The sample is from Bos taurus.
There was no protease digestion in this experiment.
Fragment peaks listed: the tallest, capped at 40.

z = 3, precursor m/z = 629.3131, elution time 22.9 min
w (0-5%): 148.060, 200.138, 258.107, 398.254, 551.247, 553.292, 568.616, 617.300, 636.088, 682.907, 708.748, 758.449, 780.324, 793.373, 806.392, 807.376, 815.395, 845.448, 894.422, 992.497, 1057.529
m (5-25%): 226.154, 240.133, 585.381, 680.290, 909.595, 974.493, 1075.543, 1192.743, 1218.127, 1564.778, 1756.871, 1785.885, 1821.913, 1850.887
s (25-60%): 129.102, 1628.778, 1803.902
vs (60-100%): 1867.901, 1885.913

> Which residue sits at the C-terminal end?
It is glutamate (E).

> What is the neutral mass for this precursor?
A neutral mass of 1884.917 Da follows from (m/z − 1.00728) × 3.

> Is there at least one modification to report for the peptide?
Yes, namely oxidation on M13.

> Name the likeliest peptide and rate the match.
EKGKYKEETIEKM(ox)QE
Conf.: 0.99
Competing matches: none found

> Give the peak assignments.
y(1) at 148.06; y(4) at 551.25; y(5) at 680.29; y(6) at 793.37; y(7) at 894.42; y(13) at 1628.78; y(14) at 1756.87; b(8) at 992.50; y(2)-H2O at 258.11; y(13)-CH4SO at 1564.78; b(2)-H2O at 240.13; b(7)-H2O at 845.45; b(8)-H2O at 974.49; b(9)-H2O at 1075.54; p at 1885.91

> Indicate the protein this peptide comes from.
Large ribosomal subunit protein uL24 (RPL26, P61257), residues 131 to 145; the same sequence is also encoded elsewhere (other genes: 1).

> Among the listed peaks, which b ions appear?
b8.